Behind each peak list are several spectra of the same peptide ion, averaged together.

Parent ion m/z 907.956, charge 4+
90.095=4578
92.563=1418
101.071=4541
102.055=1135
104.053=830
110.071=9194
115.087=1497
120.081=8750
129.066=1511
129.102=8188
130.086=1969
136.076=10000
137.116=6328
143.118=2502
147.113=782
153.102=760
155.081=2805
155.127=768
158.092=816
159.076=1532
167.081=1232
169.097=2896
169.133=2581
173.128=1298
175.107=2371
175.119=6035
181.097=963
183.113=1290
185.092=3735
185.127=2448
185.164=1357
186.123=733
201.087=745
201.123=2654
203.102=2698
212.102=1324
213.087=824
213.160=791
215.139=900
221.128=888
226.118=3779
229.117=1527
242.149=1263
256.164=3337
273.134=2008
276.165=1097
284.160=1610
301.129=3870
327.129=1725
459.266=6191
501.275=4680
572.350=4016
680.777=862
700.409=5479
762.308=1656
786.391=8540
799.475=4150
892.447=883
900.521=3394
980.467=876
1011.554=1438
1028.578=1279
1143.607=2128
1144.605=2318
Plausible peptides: {"TTVN[+0.9840]GGTVHFKGEVVNAACAVDAGSVDQTVQLGQVR": 0.65, "TTVNGGTVHFKGEVVN[+0.9840]AACAVDAGSVDQTVQLGQVR": 0.25}
These differ only in where the modification sits.
Protein match: Type-1 fimbrial protein, A chain (fimA, P04128); Residues: 26-61
Labelled peaks for the leading candidate: 110.071 = imm. H; 120.081 = imm. F; 459.266 = y4; 175.119 = y1; 700.409 = y6; 101.071 = imm. Q; 799.475 = y7; 572.350 = y5; 185.092 = b2-H2O; 900.521 = y8; 203.102 = b2; 175.107 = a2; 284.160 = b3-H2O; 1011.554 = y9-NH3; 1028.578 = y9; 102.055 = imm. E; 892.447 = b18²⁺; 158.092 = y1-NH3

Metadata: The sample was obtained from Escherichia coli. Fragmented by HCD.